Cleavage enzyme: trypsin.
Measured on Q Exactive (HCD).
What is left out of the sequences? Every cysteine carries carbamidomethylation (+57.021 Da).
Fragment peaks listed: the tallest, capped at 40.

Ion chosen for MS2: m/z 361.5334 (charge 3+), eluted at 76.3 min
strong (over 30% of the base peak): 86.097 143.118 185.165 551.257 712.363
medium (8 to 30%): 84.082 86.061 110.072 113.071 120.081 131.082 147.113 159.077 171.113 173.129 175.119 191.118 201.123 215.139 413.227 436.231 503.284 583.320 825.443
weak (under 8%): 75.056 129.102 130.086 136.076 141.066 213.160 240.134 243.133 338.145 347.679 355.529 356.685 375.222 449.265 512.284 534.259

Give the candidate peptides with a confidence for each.
GTVIEAHLDK (0.99)

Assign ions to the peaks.
147.113 y1; 375.222 y3; 512.284 y4; 583.320 y5; 712.363 y6; 356.685 y6^2+; 825.443 y7; 413.227 y7^2+; 159.077 b2; 129.102 y1-H2O; 130.086 y1-NH3; 347.679 y6-H2O^2+; 141.066 b2-H2O; 240.134 b3-H2O; 131.082 a2; 355.529 parent-H2O^3+; 173.129 int TV-CO; 185.165 int VI-CO; 201.123 int TV; 213.160 int VI; 215.139 int IE-CO; 243.133 int IE; 338.145 int EAH; 84.082 imm(K-NH3); 86.097 imm(L/I); 110.072 imm(H)

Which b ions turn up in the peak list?
b2.

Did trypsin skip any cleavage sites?
The peptide contains none.

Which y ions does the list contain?
y1, y3, y4, y5, y6 and y7.

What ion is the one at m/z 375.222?
Ion: y3. m/z: 375.222. Corresponds to the last 3 residues (LDK), charge 1+.